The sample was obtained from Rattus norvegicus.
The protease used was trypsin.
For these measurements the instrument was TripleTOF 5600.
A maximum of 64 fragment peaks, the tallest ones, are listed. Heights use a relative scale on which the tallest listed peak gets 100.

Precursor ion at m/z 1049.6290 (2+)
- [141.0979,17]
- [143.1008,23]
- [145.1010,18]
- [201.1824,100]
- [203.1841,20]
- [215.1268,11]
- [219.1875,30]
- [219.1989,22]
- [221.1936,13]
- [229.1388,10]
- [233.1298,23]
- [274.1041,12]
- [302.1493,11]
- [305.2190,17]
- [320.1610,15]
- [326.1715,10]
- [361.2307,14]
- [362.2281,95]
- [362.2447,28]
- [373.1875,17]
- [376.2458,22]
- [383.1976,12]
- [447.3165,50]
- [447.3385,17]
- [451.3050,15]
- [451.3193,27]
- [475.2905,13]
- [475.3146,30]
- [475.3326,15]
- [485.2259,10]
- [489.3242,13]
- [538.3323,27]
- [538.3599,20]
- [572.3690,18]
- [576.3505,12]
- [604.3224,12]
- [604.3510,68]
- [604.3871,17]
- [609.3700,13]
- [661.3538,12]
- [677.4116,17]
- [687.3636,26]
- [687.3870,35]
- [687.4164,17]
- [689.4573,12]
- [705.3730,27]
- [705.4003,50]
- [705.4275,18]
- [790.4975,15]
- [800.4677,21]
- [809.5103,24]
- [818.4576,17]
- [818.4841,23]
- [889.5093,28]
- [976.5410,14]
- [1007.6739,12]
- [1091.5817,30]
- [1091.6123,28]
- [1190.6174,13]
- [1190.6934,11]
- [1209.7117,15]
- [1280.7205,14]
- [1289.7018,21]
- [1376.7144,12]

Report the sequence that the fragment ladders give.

The precursor ion (m/z 1049.6290, charge 2+) has a neutral mass of 2097.243 Da.

y ions: C-terminus first, starting mass water plus a proton (19.018):
y1 451.3193: +432.3015 = K(+304.21)
y2 538.3599: +87.0406 = S
y 809.5103: +271.1504 = an unassigned stretch
y 1209.7117: +400.2014 = an unassigned stretch
From the final y ion to the full peptide (MH+): 888.54 = an unassigned stretch

b ladder, read from the N-terminal end, beginning with a proton (1.007):
b1 362.2281: +361.2208 = G with the terminal +304.21
b2 475.3146: +113.0865 = L/I
b3 604.3510: +129.0364 = E
b4 705.4003: +101.0493 = T
b5 818.4841: +113.0838 = L/I
b6 889.5093: +71.0252 = A
b7 976.5410: +87.0317 = S
b8 1091.5817: +115.0407 = D
b10 1289.7018: +198.1201 = a gap consistent with P + T, or V + V

What the steps support is [+304.2054]-GLETLASD<gap 198.1201><gap 271.1504>SK[+304.2054]; they leave the rest open. L stands for leucine or isoleucine, which have the same mass.

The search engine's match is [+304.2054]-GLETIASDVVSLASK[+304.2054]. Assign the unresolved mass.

198.1201: VV, 198.137 by calculation
271.1504: SLA, 271.153 by calculation
Peptide mass: 2097.214 Da (calculated).

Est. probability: 0.99
Peak labels:
362.23,b_1
447.32,a_2
451.32,y_1
475.31,b_2
538.36,y_2
576.35,a_3
604.35,b_3
609.37,y_3
677.41,a_4
687.39,b_4-H2O
705.40,b_4
705.43,y_4-NH3
800.47,b_5-H2O
809.51,y_5
818.48,b_5
889.51,b_6
976.54,b_7
1091.58,b_8
1209.71,y_9
1280.72,y_10
1289.70,b_10